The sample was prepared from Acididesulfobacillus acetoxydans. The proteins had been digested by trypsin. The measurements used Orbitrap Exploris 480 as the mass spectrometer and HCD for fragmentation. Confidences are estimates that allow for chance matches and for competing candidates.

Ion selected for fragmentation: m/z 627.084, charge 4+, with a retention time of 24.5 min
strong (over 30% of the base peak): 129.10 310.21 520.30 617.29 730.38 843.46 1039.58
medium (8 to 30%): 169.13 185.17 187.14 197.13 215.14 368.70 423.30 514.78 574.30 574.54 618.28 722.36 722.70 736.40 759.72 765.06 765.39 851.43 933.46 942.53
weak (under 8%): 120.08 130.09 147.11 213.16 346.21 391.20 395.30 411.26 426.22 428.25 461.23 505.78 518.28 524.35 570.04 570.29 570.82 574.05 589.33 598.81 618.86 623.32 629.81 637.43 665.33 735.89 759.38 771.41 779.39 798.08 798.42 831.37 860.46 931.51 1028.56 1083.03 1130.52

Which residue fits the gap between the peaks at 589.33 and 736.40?
The spacing comes out at 147.07. That corresponds to phenylalanine (F), residue mass 147.07.

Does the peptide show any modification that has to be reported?
No, there is none to report.

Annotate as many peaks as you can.
y1+	147.11
y3+	346.21
y4+	461.23
y5+	589.33
y6+	736.40
y6++	368.70
y7+	851.43
y7++	426.22
y9++	518.28
y16++	933.46
y19++	1083.03
y19+++	722.36
y20+++	765.06
y20++++	574.05
y21+++	798.08
y21++++	598.81
b2+	213.16
b13++	735.89
b14++	771.41
y1-H2O+	129.10
y1-NH3+	130.09
a2+	185.17
Imm-F	120.08
y20++++ 13C	574.30
y20++++ 13C2	574.54
y19+++ 13C	722.70
y20+++ 13C	765.39

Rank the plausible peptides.
IVKGEIPAREDFDALDFKDAQK
Confidence: 99%
Apparently also in the isolation window: LTPVLLPESER/2 at m/z 627.36, with b2+ 215.14, y3+ 391.20, b4+ 411.26, b5+ 524.35, y5+ 617.29, b6+ 637.43, y6+ 730.38, y7+ 843.46, y8+ 942.53, y9+ 1039.58